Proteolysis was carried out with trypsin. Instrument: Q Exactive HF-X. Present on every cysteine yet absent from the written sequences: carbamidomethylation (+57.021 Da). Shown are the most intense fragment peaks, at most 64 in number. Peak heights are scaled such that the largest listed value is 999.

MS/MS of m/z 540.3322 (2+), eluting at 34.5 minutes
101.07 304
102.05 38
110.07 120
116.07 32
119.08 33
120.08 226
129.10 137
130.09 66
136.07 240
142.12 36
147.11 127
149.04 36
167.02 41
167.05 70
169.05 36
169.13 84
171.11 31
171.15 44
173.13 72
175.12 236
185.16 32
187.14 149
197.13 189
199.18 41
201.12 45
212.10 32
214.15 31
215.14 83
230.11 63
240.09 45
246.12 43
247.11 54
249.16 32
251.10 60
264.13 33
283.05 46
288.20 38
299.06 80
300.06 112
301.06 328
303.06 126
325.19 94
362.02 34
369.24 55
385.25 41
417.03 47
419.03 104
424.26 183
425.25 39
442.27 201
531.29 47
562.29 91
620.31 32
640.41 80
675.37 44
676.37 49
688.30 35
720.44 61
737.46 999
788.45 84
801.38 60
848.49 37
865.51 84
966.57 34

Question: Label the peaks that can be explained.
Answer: 101.07 (immonium Q) | 175.12 (y1) | 187.14 (a2) | 197.13 (b2-H2O) | 215.14 (b2) | 288.20 (y2) | 325.19 (b3-H2O) | 369.24 (y7²⁺) | 385.25 (y3) | 425.25 (y4-NH3) | 442.27 (y4) | 640.41 (y6) | 720.44 (y7-NH3) | 737.46 (y7) | 848.49 (y8-NH3) | 865.51 (y8) | 966.57 (y9)

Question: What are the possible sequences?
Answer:
#1 ITQPVVGPLR 99%

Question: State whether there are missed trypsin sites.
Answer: None were missed.

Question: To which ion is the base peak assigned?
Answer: Ion: y7. m/z: 737.46. Corresponds to the last 7 residues (PVVGPLR), charge 1+.

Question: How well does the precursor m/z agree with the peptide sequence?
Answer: Calculated m/z: 540.3322; error: 0.0 ppm.